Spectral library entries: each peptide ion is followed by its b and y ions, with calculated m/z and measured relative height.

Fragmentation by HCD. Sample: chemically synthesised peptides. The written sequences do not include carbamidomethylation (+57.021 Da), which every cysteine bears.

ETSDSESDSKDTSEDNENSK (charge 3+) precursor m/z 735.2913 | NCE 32
231.098 = 77% b2, 234.145 = 19% y2, 677.292 = 30% y12 2+, 706.300 = 22% y6, 778.321 = 44% y14 2+, 842.843 = 31% y15 2+, 886.359 = 65% y16 2+, 922.375 = 38% y8, 943.872 = 27% y17 2+, 987.388 = 100% y18 2+

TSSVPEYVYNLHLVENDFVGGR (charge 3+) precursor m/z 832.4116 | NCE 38
175.119 = 16% y1, 189.087 = 40% b2, 232.140 = 4% y2, 276.119 = 24% b3, 289.162 = 22% y3, 375.187 = 2% b4, 388.230 = 11% y4, 535.299 = 100% y5, 621.815 = 13% y11 2+, 650.326 = 12% y6,
764.369 = 36% y7, 816.910 = 7% y14 2+, 866.433 = 3% b15 2+, 866.444 = 3% y15 2+, 893.411 = 50% y8, 947.976 = 4% y16 2+, 992.480 = 79% y9, 1012.497 = 2% y17 2+, 1061.024 = 4% y18 2+, 1105.564 = 85% y10,
1242.623 = 85% y11, 1253.605 = 3% b11, 1355.707 = 28% y12, 1469.750 = 31% y13, 1632.813 = 25% y14, 1731.859 = 3% b15, 1731.881 = 3% y15

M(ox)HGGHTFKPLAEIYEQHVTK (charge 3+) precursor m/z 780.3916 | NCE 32
147.113 = 19% y1, 248.160 = 60% y2, 285.102 = 74% b2, 319.129 = 7% b6 2+, 342.123 = 14% b3, 347.229 = 28% y3, 399.145 = 12% b4, 456.711 = 25% b8 2+, 484.288 = 47% y4, 505.237 = 19% b9 2+,
536.203 = 25% b5, 561.779 = 22% b10 2+, 597.298 = 13% b11 2+, 612.346 = 31% y5, 637.251 = 21% b6, 661.819 = 28% b12 2+, 665.854 = 6% y11 2+, 714.380 = 31% y12 2+, 718.361 = 18% b13 2+, 741.389 = 39% y6,
778.428 = 15% y13 2+, 784.320 = 29% b7, 864.414 = 14% b15 2+, 904.452 = 100% y7, 912.414 = 39% b8, 928.443 = 25% b16 2+, 999.526 = 13% y17 2+, 1017.536 = 44% y8, 1028.036 = 20% y18 2+, 1122.551 = 7% b10,
1146.579 = 58% y9, 1217.616 = 65% y10, 1330.700 = 13% y11, 1427.753 = 66% y12

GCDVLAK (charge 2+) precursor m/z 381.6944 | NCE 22
147.113 = 10% y1, 218.059 = 28% b2, 218.150 = 17% y2, 331.234 = 13% y3, 333.086 = 9% b3, 353.184 = 26% y6 2+, 430.302 = 12% y4, 432.155 = 4% b4, 545.329 = 100% y5, 616.276 = 1% b6,
705.360 = 1% y6

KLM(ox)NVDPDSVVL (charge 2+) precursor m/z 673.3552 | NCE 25
132.102 = 4% y1, 231.170 = 52% y2, 242.186 = 1% b2, 330.239 = 1% y3, 359.184 = 1% b6 2+, 389.222 = 2% b3, 407.710 = 1% b7 2+, 417.271 = 1% y4, 465.223 = 3% b8 2+, 503.265 = 1% b4,
508.740 = 28% b9 2+, 558.274 = 25% b10 2+, 602.333 = 12% b5, 607.808 = 18% b11 2+, 629.350 = 5% y6, 717.360 = 24% b6, 744.377 = 2% y7, 814.413 = 1% b7, 929.440 = 7% b8, 957.489 = 1% y9,
1016.472 = 39% b9, 1115.540 = 100% b10, 1214.609 = 6% b11